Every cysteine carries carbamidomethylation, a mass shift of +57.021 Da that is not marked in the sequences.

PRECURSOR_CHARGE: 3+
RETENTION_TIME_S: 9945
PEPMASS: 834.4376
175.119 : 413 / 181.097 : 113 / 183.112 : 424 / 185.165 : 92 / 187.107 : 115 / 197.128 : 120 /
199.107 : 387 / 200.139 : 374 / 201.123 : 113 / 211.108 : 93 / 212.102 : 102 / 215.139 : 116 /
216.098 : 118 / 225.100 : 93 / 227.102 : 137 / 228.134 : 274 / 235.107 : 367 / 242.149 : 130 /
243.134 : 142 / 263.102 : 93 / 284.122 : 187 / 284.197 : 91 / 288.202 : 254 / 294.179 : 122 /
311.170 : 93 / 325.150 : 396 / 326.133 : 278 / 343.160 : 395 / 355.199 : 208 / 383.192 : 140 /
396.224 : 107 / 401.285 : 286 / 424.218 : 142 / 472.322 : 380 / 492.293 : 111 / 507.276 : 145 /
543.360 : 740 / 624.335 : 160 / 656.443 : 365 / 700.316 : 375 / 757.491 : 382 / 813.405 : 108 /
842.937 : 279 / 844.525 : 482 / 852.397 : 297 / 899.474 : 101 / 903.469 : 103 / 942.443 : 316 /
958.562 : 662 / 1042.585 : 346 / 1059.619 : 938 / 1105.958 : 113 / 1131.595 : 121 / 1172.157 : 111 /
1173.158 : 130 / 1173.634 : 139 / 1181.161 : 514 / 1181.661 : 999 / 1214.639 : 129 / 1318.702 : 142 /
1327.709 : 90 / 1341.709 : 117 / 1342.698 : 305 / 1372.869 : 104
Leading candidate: GALPEGVTSELECVTNSTLAAIIR 0.99
Modifications: only the fixed ones
Chemical formula: C106H181N29O38S
Intensity explained: 38%
Cleavages seen: 13 of 23
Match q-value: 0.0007
Protein: Actin-binding protein WASF3 (Wasf3, Q8VHI6)
Protein's organism: Mus musculus
Observed mass: 2500.291 Da
Order not shown by the fragments: G1-L3, P4-V7, T8-E12, C13-V14
Fragment assignments:
y(1) 175.119
b(3) 242.149
int(PEG) 284.122
y(2) 288.202
int(PEGV) 383.192
y(3) 401.285
y(4) 472.322
y(5) 543.360
b(7) 624.335
y(6) 656.443
y(7) 757.491
y(8) 844.525
y(9) 958.562
y(10)-NH3 1042.585
y(10) 1059.619
y(12) 1318.702

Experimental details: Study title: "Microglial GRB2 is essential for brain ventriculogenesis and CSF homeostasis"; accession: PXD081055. The sample is from Mus musculus. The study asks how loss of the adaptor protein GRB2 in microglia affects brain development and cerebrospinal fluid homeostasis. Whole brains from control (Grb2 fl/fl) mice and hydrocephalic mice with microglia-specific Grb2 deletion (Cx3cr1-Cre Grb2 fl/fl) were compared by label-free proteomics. Digest: trypsin. MS instrument: Q Exactive Plus | fragmentation: HCD.